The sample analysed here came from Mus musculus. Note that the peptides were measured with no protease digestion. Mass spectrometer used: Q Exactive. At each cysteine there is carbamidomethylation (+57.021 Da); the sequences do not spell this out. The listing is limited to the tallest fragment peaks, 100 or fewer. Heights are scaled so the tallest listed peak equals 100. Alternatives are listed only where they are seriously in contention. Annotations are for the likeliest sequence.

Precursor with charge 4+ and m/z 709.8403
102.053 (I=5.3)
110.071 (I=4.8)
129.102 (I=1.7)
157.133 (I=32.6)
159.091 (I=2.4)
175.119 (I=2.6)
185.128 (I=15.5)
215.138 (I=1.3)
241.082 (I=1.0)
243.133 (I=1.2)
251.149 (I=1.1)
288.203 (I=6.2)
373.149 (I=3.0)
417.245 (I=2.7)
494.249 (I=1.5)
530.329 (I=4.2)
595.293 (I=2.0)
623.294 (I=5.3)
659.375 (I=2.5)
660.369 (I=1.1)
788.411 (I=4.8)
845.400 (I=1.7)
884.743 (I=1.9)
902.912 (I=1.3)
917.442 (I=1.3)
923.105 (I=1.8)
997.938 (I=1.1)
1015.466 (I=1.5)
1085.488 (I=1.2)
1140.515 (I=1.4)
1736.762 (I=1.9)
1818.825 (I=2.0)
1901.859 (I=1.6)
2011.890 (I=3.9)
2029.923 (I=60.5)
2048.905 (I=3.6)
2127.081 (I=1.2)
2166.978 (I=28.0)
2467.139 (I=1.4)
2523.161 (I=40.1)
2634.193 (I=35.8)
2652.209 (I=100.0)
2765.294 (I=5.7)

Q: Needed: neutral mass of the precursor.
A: Multiplying (m/z − 1.00728) by 4 gives a neutral mass of 2835.332 Da.

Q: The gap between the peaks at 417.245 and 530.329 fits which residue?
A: For a gap of 113.084, the match is leucine or isoleucine (L/I), with residue mass 113.084.

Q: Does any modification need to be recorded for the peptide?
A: No modification to report.

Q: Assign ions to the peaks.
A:
ion	m/z
y1+	175.119
y2+	288.203
y3+	417.245
y4+	530.329
y5+	659.375
y6+	788.411
y17+	2029.923
y17++	1015.466
y18+	2166.978
y21+	2523.161
y22+	2652.209
y22+++	884.743
y23+	2765.294
b2+	185.128
b15++	845.400
b16+	1818.825
b18+	2048.905
y22-H2O+	2634.193
b17-H2O+	1901.859
a2+	157.133
int LE-CO	215.138
int LE	243.133
int LH	251.149
int EGW	373.149
int GWLH	494.249
imm(E)	102.053
imm(H)	110.071
imm(W)	159.091

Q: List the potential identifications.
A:
* ALEGWLHPEDRGQAEETEEELEIR, 0.99